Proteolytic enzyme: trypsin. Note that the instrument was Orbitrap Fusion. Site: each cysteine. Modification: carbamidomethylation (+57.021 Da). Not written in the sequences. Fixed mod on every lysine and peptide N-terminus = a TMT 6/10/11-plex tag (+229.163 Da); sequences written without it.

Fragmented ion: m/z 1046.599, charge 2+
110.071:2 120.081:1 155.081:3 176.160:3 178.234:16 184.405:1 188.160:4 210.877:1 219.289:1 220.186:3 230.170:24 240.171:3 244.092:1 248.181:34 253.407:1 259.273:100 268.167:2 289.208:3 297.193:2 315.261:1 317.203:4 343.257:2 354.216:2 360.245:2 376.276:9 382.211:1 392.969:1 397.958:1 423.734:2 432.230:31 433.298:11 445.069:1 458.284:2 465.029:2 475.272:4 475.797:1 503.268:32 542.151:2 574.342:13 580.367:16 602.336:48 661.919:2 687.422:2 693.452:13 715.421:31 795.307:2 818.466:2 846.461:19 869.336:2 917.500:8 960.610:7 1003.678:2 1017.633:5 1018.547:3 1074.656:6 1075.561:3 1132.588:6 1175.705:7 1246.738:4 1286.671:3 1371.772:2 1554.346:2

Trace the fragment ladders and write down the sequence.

The precursor ion at m/z 1046.599 carries charge 2+, so its neutral mass is 2091.183 Da.

y ions, from the C-terminus, starting at water plus a proton (19.018):
y1 376.276: +357.258 = K(+229.16)
y2 433.298: +57.022 = G
y3 580.367: +147.069 = F
y4 693.452: +113.085 = L/I
y ion 960.610: +267.158 = a stretch of undetermined residues
y ion 1017.633: +57.023 = G
y ion 1074.656: +57.023 = G
y ion 1175.705: +101.049 = T
y ion 1246.738: +71.033 = A
Difference between MH+ and the last y ion: 845.45 = a stretch of undetermined residues

In the b series, reading runs from the N-terminus and begins at a proton (1.007):
b1 317.203: +316.196 = S with the terminal +229.16
b2 432.230: +115.027 = D
b3 503.268: +71.038 = A
b4 602.336: +99.068 = V
b5 715.421: +113.085 = L/I
b6 846.461: +131.040 = M
b7 917.500: +71.039 = A
b8 1018.547: +101.047 = T
b9 1075.561: +57.014 = G
b10 1132.588: +57.027 = G
b12 1286.671: +154.083 = perhaps G + P (order unknown)

From b 1286.671, y 693.452 and the neutral mass: 113.07 = L/I

Together the steps give SDAVLMATGG[154.083 Da]LLFGK, with each open stretch written as its mass. L = Leu or Ile.

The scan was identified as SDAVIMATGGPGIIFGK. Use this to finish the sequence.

The gap of 154.083 is PG, calculated 154.074.
The peptide's calculated mass is 2091.180 Da.

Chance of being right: 99%
Marked peaks: F immonium (120.081), int(GP) (155.081), whole tag (230.170), int(PGI) (268.167), a1+ (289.208), b1+ (317.203), y1+ (376.276), b2+ (432.230), y2+ (433.298), a3+ (475.272), b3+ (503.268), a4+ (574.342), y3+ (580.367), b4+ (602.336), a5+ (687.422), y4+ (693.452), b5+ (715.421), a6+ (818.466), b6+ (846.461), b7+ (917.500), y7+ (960.610), y8+ (1017.633), b8+ (1018.547), y9+ (1074.656), b9+ (1075.561), b10+ (1132.588), y10+ (1175.705), y11+ (1246.738), b12+ (1286.671)